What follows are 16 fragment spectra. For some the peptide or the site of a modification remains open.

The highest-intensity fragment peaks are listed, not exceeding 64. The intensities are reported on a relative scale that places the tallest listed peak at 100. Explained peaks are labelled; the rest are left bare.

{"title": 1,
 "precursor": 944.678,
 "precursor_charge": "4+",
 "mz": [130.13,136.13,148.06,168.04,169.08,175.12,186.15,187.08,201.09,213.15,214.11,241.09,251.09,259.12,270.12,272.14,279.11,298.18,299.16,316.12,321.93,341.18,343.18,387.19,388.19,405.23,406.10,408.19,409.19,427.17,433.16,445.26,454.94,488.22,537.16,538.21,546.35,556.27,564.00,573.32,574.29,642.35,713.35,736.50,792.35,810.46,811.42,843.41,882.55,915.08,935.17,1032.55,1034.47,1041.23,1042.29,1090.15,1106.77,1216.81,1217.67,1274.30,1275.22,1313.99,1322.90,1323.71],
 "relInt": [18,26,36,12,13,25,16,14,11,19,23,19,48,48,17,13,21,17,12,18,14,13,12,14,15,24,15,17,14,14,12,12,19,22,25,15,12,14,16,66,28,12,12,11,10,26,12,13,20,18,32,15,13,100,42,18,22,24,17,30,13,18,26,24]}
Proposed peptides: no confident match

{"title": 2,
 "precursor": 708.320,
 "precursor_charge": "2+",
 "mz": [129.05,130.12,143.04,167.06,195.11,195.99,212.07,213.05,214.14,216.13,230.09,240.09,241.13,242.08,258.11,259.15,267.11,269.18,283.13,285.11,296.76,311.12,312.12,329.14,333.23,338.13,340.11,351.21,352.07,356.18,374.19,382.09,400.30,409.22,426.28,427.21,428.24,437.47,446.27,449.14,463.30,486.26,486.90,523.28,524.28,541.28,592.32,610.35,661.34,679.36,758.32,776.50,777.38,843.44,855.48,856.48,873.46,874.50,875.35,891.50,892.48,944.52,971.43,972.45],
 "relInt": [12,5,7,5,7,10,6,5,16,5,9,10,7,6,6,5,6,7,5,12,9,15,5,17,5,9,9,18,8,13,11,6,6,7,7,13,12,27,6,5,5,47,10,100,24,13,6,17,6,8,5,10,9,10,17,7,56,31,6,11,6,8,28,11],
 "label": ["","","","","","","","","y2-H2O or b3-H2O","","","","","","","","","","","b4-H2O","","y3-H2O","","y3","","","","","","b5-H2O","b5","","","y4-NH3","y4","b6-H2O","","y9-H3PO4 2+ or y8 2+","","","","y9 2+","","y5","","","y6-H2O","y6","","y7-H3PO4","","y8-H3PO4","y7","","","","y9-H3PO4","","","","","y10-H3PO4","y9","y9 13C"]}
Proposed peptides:
#1 GSSAAAPPS(+79.97)SPPPGR | more likely than not
#2 GSSAAAPPSS(+79.97)PPPGR | less likely
Too few site-determining ions to place the modification firmly.
Protein match: Serine/threonine-protein kinase 32C (Stk32c, Q8QZV4)
Position in protein: 9-23
Organism: Mus musculus

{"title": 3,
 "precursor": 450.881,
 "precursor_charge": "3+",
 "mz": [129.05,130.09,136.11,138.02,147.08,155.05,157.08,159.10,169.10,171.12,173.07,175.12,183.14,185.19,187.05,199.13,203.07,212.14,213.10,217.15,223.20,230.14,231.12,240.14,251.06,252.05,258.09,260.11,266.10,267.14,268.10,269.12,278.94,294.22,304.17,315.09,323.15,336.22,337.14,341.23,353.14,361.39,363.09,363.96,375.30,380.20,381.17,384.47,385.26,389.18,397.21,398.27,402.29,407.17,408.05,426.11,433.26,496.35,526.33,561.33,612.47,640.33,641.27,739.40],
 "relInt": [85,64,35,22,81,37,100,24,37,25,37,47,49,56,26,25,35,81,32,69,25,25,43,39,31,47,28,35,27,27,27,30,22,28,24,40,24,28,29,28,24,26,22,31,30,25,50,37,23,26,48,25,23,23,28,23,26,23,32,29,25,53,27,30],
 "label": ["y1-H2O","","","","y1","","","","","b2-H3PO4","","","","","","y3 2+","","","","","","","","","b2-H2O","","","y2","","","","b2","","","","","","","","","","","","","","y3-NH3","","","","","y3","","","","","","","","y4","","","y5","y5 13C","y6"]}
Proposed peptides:
#1 TS(+79.97)ITEVNEHIK | more likely than not
#2 T(+79.97)SITEVNEHIK | less likely
Too few site-determining ions to place the modification firmly.
Protein match: Protein unc-13 homolog C (Unc13c, Q8K0T7)
Position in protein: 889-899
Organism: Mus musculus

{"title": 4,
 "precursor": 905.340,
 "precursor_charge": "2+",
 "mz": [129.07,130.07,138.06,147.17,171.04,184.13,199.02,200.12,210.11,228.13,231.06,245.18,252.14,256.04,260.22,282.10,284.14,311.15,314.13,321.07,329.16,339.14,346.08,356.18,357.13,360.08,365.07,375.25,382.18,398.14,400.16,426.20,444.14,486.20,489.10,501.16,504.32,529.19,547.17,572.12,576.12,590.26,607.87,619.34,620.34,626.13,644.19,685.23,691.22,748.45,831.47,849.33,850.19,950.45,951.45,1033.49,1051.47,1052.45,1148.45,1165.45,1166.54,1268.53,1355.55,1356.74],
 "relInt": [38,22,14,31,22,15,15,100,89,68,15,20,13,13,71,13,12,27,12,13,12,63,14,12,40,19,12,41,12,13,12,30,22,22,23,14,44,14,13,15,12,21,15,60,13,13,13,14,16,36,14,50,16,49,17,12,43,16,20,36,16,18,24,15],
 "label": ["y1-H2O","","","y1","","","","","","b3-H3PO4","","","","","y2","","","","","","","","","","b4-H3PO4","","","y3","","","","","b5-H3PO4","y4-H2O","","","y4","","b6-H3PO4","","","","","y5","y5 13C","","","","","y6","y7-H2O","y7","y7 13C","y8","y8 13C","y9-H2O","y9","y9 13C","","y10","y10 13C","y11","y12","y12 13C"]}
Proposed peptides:
#1 GST(+79.97)ESCNTTTEDEDLK | about even
#2 GS(+79.97)TESCNTTTEDEDLK | less likely
#3 GSTES(+79.97)CNTTTEDEDLK | less likely
Too few site-determining ions to place the modification firmly.
Protein match: Calcium/calmodulin-dependent protein kinase type II subunit gamma (Camk2g, Q923T9)
Position in protein: 380-395
Organism: Mus musculus

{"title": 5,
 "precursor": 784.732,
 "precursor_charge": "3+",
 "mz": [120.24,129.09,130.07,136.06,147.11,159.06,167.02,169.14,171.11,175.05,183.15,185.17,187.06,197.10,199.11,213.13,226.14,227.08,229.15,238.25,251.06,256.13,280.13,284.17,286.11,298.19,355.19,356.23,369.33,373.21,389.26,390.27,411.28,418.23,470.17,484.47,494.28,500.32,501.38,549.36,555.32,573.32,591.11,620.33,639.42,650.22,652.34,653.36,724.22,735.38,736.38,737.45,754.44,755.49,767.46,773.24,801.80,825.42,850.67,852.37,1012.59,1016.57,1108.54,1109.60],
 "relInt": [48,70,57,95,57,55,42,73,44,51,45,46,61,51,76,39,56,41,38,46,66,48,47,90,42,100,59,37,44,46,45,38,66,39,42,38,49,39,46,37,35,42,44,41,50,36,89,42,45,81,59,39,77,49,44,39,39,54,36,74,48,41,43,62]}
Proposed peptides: no peptide assigned

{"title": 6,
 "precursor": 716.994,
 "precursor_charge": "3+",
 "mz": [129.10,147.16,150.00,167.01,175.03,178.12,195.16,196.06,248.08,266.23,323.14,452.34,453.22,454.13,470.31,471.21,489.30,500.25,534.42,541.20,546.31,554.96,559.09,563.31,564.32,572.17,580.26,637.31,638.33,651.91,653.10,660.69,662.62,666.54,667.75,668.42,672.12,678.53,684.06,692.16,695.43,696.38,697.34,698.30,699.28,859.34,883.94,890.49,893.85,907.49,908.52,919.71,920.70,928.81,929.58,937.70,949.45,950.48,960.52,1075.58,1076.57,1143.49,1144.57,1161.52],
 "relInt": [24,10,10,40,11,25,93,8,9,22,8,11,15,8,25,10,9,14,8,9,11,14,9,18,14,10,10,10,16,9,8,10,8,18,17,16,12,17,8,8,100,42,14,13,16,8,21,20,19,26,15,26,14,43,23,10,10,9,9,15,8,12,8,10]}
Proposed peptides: not identified

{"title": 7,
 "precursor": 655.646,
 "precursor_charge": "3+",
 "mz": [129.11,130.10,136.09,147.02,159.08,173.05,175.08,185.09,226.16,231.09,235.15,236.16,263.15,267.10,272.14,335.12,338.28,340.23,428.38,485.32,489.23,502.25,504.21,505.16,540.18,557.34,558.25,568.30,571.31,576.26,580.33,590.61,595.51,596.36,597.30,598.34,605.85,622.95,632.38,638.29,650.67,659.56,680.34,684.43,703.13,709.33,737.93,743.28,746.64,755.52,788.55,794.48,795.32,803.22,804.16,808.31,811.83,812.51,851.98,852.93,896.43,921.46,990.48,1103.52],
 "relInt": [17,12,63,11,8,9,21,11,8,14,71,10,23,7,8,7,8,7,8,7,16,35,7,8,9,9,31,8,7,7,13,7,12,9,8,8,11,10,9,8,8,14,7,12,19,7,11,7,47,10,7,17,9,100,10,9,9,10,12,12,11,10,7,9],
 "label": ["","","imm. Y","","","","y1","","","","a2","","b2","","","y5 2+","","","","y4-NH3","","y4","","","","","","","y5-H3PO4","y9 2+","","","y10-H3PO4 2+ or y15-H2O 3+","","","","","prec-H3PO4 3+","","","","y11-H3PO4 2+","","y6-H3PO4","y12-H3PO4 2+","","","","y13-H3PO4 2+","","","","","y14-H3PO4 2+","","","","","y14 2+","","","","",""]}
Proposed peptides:
#1 YVLSSQHRPDIS(+79.97)PTER | almost certain
Mods: phosphorylation on S12
Protein match: Afadin (Afdn, Q9QZQ1)
Position in protein: 644-659
Organism: Mus musculus

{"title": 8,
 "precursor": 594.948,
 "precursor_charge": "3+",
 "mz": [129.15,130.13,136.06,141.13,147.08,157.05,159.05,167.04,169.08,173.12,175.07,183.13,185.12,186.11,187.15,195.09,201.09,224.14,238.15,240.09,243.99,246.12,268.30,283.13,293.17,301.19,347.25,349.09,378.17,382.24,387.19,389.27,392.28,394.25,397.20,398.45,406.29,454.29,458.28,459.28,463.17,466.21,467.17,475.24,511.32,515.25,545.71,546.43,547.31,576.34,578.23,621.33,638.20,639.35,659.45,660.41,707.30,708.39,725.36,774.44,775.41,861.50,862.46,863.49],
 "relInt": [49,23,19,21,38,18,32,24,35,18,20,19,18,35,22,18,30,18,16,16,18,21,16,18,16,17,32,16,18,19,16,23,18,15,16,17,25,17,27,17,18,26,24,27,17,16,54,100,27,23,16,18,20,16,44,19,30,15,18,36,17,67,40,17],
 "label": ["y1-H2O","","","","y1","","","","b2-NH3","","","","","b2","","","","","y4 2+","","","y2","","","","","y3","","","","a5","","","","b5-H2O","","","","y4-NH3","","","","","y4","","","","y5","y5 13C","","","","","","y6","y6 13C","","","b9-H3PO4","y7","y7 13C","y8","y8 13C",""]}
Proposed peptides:
#1 GQGTAS(+79.97)PGSVSDLAQTVK | about even
#2 GQGTASPGS(+79.97)VSDLAQTVK | less likely
#3 GQGT(+79.97)ASPGSVSDLAQTVK | less likely
Too few site-determining ions to place the modification firmly.
Protein match: Adenylate cyclase type 9 (Adcy9, P51830)
Position in protein: 605-622
Organism: Mus musculus

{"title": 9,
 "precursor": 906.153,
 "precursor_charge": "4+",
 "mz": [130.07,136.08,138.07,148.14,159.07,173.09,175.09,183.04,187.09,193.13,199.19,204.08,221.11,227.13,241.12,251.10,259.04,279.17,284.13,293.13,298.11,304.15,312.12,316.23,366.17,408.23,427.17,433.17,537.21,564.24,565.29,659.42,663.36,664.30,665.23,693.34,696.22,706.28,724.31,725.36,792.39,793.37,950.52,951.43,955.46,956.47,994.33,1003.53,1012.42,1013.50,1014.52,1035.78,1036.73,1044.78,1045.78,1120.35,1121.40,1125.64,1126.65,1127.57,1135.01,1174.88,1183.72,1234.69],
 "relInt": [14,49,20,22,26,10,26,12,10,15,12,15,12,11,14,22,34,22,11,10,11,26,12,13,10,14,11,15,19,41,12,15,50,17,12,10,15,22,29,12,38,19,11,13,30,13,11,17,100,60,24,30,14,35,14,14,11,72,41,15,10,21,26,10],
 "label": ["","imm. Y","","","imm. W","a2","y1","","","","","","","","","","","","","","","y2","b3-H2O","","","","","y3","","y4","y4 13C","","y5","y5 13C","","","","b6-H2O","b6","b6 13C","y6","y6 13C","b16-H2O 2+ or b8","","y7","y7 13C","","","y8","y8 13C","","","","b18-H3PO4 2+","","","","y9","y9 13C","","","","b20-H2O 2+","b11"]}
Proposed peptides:
#1 EAEEQHPEAVNWEDRPST(+79.97)PTILGYEVMEER | more likely than not
#2 EAEEQHPEAVNWEDRPS(+79.97)TPTILGYEVMEER | less likely
#3 EAEEQHPEAVNWEDRPSTPT(+79.97)ILGYEVMEER | less likely
Too few site-determining ions to place the modification firmly.
Protein match: Sorting nexin-16 (Snx16, Q8C080)
Position in protein: 92-121
Organism: Mus musculus

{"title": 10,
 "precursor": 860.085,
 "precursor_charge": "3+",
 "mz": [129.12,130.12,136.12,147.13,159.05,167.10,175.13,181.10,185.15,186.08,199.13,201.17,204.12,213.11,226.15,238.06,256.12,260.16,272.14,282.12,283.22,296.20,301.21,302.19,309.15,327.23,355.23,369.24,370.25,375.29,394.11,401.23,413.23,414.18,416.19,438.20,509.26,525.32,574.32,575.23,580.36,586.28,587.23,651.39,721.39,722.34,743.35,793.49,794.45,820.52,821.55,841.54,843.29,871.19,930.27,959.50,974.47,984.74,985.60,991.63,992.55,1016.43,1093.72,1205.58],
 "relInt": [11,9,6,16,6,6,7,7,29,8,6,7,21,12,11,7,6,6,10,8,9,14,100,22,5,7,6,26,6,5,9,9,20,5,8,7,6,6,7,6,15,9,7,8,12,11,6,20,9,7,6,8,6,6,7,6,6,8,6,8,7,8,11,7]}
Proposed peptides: unknown

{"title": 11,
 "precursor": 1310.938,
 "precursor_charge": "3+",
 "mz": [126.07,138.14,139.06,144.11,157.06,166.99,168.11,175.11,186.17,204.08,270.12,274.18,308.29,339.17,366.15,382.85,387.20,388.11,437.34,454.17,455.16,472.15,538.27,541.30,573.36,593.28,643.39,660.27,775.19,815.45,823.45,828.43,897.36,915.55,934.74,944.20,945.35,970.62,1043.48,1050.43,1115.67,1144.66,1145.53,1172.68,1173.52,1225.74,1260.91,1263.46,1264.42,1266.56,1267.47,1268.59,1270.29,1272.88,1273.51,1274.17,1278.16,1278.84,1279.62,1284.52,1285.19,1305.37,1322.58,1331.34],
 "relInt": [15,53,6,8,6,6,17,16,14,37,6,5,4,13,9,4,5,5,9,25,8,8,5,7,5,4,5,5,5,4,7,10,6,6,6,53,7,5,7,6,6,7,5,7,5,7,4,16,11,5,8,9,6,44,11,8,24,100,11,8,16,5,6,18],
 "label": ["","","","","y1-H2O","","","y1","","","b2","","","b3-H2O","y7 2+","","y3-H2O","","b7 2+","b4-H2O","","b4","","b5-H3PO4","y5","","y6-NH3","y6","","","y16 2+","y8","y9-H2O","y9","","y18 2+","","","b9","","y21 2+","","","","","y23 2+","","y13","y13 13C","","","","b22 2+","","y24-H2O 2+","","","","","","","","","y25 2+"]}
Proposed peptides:
#1 RLSDS(+79.97)SFVANLPNGYMPDLQRPESSSSSPASPATER | about even
#2 RLSDSS(+79.97)FVANLPNGYMPDLQRPESSSSSPASPATER | less likely
#3 RLS(+79.97)DSSFVANLPNGYMPDLQRPESSSSSPASPATER | less likely
Too few site-determining ions to place the modification firmly.
Protein match: Synapsin-3 (Syn3, Q8JZP2)
Position in protein: 7-42
Organism: Mus musculus

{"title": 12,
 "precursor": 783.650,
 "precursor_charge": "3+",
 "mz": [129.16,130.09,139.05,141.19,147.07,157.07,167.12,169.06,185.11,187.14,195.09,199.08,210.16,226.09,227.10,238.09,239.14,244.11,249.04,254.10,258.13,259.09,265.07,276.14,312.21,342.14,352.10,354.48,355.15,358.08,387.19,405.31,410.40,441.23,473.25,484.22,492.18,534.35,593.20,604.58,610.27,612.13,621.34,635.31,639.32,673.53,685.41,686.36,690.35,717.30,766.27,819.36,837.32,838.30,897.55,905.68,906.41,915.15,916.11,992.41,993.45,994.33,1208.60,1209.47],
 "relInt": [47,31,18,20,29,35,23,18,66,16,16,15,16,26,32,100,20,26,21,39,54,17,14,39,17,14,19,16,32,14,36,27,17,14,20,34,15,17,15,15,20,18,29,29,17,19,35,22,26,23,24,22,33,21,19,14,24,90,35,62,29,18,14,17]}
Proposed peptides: none found

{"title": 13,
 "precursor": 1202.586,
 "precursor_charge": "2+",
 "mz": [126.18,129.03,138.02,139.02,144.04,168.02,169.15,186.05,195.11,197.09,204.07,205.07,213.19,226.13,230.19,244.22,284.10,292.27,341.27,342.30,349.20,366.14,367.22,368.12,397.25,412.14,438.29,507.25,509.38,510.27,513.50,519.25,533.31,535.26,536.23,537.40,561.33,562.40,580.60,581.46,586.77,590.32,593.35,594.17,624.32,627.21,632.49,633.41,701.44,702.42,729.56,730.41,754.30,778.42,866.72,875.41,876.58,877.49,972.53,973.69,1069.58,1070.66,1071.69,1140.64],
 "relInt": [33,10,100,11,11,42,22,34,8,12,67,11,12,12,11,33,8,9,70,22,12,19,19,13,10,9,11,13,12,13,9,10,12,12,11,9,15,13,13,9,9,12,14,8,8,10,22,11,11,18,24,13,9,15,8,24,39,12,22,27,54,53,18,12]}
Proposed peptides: none found

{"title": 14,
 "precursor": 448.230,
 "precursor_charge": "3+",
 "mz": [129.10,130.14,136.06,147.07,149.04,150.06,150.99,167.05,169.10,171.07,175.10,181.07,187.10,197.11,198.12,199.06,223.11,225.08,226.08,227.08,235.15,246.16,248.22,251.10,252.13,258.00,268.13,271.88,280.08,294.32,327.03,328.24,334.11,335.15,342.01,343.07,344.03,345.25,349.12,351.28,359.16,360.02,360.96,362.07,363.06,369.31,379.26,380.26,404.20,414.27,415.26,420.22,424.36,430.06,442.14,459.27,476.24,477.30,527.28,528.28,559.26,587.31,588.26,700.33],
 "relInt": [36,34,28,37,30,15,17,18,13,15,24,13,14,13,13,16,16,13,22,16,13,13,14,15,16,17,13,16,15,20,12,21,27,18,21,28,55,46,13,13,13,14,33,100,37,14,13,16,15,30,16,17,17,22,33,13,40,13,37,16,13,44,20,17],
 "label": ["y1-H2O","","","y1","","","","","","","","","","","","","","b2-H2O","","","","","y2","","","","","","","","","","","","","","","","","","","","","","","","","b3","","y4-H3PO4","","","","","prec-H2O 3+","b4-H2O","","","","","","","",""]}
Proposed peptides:
#1 ELHPQLLS(+79.97)PTK | almost certain
Mods: phosphorylation on S8
Protein match: Guanine nucleotide exchange factor for Rab-3A (Rab3il1, Q8VDV3)
Position in protein: 173-183
Organism: Mus musculus

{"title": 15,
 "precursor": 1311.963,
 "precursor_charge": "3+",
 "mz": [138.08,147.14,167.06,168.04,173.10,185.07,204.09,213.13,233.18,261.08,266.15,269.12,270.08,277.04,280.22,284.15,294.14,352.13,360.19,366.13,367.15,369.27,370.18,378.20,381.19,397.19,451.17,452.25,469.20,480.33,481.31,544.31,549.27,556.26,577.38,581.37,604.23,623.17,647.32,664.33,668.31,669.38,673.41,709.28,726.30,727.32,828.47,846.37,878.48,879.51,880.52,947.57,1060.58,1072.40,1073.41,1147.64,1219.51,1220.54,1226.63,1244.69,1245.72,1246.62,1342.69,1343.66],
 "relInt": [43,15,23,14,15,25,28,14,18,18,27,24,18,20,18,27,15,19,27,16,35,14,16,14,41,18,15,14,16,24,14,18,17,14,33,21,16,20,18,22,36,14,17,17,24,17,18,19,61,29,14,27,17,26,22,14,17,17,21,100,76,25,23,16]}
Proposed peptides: no peptide assigned

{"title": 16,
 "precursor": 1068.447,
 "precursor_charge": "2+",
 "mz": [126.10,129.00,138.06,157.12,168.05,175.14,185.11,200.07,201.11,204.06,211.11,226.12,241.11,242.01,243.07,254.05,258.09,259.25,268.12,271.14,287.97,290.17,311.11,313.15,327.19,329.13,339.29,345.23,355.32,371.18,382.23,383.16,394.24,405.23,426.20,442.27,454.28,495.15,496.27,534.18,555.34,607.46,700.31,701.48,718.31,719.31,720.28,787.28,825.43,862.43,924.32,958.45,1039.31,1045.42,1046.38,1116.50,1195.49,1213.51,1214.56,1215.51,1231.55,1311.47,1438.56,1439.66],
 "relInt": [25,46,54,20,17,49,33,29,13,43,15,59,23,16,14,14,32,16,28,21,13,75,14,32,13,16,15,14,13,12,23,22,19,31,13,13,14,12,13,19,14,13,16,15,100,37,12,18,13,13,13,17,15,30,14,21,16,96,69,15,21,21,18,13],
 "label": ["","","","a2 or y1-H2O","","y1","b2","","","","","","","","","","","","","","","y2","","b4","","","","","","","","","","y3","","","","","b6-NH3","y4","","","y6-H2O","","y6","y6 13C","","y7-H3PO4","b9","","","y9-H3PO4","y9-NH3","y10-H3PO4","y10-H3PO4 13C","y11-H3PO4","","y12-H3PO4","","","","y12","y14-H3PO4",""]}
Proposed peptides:
#1 LAAGAESPQPASGNS(+79.97)PSEDDR | almost certain
Mods: phosphorylation on S15
Protein match: Protein kinase C epsilon type (Prkce, P16054)
Position in protein: 323-343
Organism: Mus musculus

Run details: The analysed material came from Mus musculus. The instrument in this experiment was Orbitrap Fusion Lumos. Expect fragment mass errors of up to 0.5 m/z.